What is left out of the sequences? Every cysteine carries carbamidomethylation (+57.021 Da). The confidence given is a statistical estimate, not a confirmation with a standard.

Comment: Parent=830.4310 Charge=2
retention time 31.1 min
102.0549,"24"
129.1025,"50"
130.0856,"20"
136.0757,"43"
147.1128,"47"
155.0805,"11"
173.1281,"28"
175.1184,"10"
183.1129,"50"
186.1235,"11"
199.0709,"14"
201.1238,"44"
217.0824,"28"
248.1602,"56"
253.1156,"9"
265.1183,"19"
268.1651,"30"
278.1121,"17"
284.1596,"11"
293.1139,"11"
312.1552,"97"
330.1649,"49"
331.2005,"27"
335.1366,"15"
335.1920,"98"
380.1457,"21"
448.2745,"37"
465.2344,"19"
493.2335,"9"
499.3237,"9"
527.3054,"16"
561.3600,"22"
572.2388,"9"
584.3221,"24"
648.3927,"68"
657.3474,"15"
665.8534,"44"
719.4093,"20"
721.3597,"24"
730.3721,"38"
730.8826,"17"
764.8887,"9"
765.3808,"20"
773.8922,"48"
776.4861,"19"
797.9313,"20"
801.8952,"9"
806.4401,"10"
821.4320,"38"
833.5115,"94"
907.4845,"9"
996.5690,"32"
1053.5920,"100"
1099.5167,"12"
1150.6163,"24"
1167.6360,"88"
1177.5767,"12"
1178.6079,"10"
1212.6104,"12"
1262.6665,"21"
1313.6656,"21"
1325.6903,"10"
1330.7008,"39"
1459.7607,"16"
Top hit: LSEYNGYGKSLLSTK
Assignment confidence: near certain
Close rivals: none
Elemental formula: C74H118N18O25
Mass error: -2.5 ppm
Share of listed intensity explained: 86%
Cleavages seen: 14 of 14
Observed mass: 1658.847 Da
Marked peaks:
m/z 102.0549: immonium E
m/z 129.1025: y1-H2O
m/z 130.0856: y1-NH3
m/z 136.0757: immonium Y
m/z 147.1128: y1
m/z 173.1281: a2
m/z 183.1129: b2-H2O
m/z 186.1235: internal GK
m/z 199.0709: internal SE-H2O
m/z 201.1238: b2
m/z 217.0824: internal SE
m/z 248.1602: y2
m/z 265.1183: internal EY-CO
m/z 278.1121: internal YN
m/z 293.1139: internal EY
m/z 312.1552: b3-H2O
m/z 330.1649: b3
m/z 335.1366: internal YNG
m/z 335.1920: y3
m/z 380.1457: internal SEY
m/z 448.2745: y4
m/z 465.2344: a4
m/z 493.2335: b4
m/z 527.3054: y10(2+)
m/z 561.3600: y5
m/z 584.3221: y11(2+)
m/z 648.3927: y6
m/z 657.3474: y12-NH3(2+)
m/z 665.8534: y12(2+)
m/z 721.3597: y13-H2O(2+)
m/z 730.3721: y13(2+)
m/z 764.8887: y14-H2O(2+)
m/z 765.3808: y14-NH3(2+)
m/z 773.8922: y14(2+)
m/z 776.4861: y7
m/z 821.4320: parent-H2O(2+)
m/z 833.5115: y8
m/z 996.5690: y9
m/z 1053.5920: y10
m/z 1099.5167: b10
m/z 1150.6163: y11-NH3
m/z 1167.6360: y11
m/z 1313.6656: y12-NH3
m/z 1325.6903: b12
m/z 1330.7008: y12
m/z 1459.7607: y13

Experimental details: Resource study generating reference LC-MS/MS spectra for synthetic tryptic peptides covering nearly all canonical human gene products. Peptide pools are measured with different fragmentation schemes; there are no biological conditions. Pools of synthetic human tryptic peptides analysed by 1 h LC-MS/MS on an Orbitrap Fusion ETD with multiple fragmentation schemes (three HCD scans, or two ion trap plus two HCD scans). Experimental condition: run type: standard. How were the ions fragmented? By HCD. These are synthetic peptides, not a digest.